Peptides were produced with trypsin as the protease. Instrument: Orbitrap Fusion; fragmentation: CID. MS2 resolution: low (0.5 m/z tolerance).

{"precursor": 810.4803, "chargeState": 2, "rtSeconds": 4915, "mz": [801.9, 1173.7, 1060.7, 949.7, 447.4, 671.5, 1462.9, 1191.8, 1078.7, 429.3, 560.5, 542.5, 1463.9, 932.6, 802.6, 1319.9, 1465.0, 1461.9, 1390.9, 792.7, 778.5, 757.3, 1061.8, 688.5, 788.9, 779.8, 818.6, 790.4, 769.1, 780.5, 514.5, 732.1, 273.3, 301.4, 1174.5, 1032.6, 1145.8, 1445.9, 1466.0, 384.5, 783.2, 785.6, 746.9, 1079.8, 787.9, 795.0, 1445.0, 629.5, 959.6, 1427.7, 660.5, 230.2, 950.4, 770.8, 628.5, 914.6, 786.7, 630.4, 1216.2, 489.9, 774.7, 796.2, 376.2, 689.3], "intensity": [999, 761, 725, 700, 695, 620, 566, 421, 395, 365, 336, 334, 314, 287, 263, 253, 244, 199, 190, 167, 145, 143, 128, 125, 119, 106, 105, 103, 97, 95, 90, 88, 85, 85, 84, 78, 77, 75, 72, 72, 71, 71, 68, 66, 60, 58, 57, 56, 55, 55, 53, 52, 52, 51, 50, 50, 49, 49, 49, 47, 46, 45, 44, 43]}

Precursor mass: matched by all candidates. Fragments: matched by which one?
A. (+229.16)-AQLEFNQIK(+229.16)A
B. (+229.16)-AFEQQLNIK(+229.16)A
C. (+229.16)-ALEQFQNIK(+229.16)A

Answer: A
Matches among the b and y ions: 17 for A, 8 for B and 11 for C.

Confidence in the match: high, 99%
What each peak is: 273.3 a1, 301.4 b1, 429.3 b2, 447.4 y2, 514.5 a3, 542.5 b3 or y3-H2O, 560.5 y3, 660.5 y9 2+, 671.5 b4, 688.5 y4, 689.3 y4 13C, 785.6 y5-NH3, 801.9 precursor-H2O 2+, 802.6 y5, 818.6 b5, 914.6 b6-H2O, 932.6 b6, 949.7 y6, 1032.6 a7, 1060.7 b7, 1061.8 b7 13C, 1078.7 y7, 1079.8 y7 13C, 1145.8 a8, 1173.7 b8, 1174.5 b8 13C, 1191.8 y8, 1319.9 y9